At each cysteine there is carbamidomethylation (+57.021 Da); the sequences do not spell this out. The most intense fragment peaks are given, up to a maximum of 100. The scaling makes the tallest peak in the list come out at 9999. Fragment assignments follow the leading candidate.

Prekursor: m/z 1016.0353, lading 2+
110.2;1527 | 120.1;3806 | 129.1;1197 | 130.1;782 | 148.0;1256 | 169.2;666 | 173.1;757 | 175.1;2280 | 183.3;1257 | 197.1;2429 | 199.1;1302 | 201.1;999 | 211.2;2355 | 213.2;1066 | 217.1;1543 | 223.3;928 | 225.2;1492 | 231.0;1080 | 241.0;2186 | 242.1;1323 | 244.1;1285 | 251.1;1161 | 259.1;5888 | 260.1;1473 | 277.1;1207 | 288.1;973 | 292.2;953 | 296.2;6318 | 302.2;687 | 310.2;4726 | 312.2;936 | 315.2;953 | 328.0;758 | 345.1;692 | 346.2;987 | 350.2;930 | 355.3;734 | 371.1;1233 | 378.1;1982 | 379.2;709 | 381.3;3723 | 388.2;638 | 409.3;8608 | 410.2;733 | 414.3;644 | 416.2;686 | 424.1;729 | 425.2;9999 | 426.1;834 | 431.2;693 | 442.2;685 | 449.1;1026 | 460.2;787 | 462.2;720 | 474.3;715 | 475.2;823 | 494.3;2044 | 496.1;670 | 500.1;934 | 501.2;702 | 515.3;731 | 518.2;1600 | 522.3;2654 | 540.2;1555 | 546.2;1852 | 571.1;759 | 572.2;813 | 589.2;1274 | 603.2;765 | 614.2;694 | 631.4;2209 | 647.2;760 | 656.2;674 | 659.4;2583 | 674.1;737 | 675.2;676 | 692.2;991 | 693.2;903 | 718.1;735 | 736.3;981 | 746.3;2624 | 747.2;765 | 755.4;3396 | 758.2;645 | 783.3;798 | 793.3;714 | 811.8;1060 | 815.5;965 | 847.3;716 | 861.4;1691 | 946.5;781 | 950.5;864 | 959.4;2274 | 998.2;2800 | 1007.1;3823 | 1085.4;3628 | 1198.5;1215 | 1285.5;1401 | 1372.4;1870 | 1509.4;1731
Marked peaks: 175.1 -> y1; 288.1 -> y2; 425.2 -> y3; 540.2 -> y4; 783.3 -> y6; 998.2 -> y9; 1085.4 -> y10; 1198.5 -> y11; 1285.5 -> y12; 1372.4 -> y13; 1509.4 -> y14; 755.4 -> y14^2; 811.8 -> y15^2; 861.4 -> y16^2; 959.4 -> y18^2; 211.2 -> b2; 310.2 -> b3; 409.3 -> b4; 522.3 -> b5; 659.4 -> b6; 746.3 -> b7; 946.5 -> b9; 292.2 -> b3-H2O; 815.5 -> b8-H2O; 183.3 -> a2; 381.3 -> a4; 494.3 -> a5; 631.4 -> a6; 1007.1 -> parent-H2O^2; 110.2 -> imm(H); 410.2 -> b4 isotope; 426.1 -> y3 isotope; 747.2 -> b7 isotope
Match: IPVVIHSSLSGSANEDHIR
Estimated confidence: 0.99
Alternative assignments: none in contention
PTMs: none
Elemental formula: C87H143N27O29
Theoretical neutral mass: 2030.0545 Da
Precursor mass error: +0.8 ppm
Intensity explained: 50%
Backbone bonds with an ion: 15 of 18
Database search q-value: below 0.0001

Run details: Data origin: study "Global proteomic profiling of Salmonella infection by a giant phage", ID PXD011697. Taxon: Salmonella phage SPN3US. Experimental condition: material: cells; medium: M9CA medium with glucose. Protein cleavage by trypsin. Instrument | Orbitrap Fusion Lumos. Fragment masses are of low resolution, good to about 0.5 m/z.